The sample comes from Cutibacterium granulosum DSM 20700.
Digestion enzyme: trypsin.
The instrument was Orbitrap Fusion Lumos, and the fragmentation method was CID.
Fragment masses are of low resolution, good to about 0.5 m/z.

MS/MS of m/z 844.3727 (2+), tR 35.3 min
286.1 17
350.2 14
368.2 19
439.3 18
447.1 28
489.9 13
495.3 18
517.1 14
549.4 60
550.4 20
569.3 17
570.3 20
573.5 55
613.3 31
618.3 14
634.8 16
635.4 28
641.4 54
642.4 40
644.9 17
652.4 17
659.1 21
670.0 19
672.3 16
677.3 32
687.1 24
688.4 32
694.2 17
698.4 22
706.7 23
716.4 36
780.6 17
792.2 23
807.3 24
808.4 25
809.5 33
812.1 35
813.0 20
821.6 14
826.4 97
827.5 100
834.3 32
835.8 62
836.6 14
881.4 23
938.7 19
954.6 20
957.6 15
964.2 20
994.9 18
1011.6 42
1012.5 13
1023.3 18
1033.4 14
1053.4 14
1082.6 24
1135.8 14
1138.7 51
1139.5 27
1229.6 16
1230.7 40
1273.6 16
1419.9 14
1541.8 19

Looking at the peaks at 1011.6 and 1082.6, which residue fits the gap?
Here the gap is 71.0, a match for alanine (A) with its residue mass of 71.0.

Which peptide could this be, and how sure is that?
TPEMFAGM(ox)TATSGDQK (prob. 0.99)

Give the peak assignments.
y4 (447.1), y6-NH3 (618.3), y6 (635.4), b6 (677.3), b7-H2O (716.4), y8 (807.3), precursor-H2O++ (835.8), b8 (881.4), y9 (954.6), y10 (1011.6), y10 isotope (1012.5), b10 (1053.4), y11 (1082.6), y12 (1229.6), b15 (1541.8)

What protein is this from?
VWFA domain-containing protein (L860_00785, A0A9X5R3M5), residues 269 to 284; the same sequence is also encoded elsewhere (other genes: 1).

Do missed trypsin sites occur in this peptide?
Zero.

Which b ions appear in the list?
b6, b8, b10 and b15.